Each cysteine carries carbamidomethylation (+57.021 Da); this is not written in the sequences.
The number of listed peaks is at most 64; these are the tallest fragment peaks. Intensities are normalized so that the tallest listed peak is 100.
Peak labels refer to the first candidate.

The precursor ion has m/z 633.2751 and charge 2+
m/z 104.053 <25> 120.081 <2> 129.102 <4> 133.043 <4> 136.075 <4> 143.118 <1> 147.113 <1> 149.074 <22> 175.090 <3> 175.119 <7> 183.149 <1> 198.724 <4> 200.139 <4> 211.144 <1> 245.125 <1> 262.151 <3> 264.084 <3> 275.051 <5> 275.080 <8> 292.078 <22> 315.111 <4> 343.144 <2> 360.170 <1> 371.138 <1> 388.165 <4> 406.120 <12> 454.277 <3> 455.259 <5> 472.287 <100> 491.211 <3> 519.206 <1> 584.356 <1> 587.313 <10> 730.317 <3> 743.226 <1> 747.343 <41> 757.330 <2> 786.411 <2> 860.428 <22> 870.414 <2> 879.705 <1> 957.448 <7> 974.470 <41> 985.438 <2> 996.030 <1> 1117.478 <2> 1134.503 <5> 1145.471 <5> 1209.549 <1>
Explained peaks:
ion	m/z
y1	175.119
y2	262.151
y4	472.287
y5	587.313
y6	747.343
y7	860.428
y8	974.470
y9	1134.503
b2	292.078
b3	406.120
b4	519.206
y2-NH3	245.125
y4-H2O	454.277
y4-NH3	455.259
y6-NH3	730.317
y8-NH3	957.448
y9-NH3	1117.478
a2	264.084
a4	491.211
int PL-CO	183.149
int PL	211.144
int CN	275.080
int CNI	388.165
M immonium	104.053
C(cam) immonium	133.043
Best candidate: MCNICDPLSR [secure, 99%]
Molecular formula: C49H84N16O17S3
Precursor error: -0.5 ppm
Share of listed intensity explained: 81%
Bonds covered: 8 of 9
Neutral mass: 1264.536 Da

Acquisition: The sample material stems from Schistosoma mansoni. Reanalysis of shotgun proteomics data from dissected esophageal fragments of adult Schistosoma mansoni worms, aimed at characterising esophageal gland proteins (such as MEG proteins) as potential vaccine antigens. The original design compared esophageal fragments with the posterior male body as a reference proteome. Experimental condition: material: esophageal fragment of adult worm; time: adult, 45 days after mouse infection. Enzyme: trypsin. Spectra from Q Exactive HF.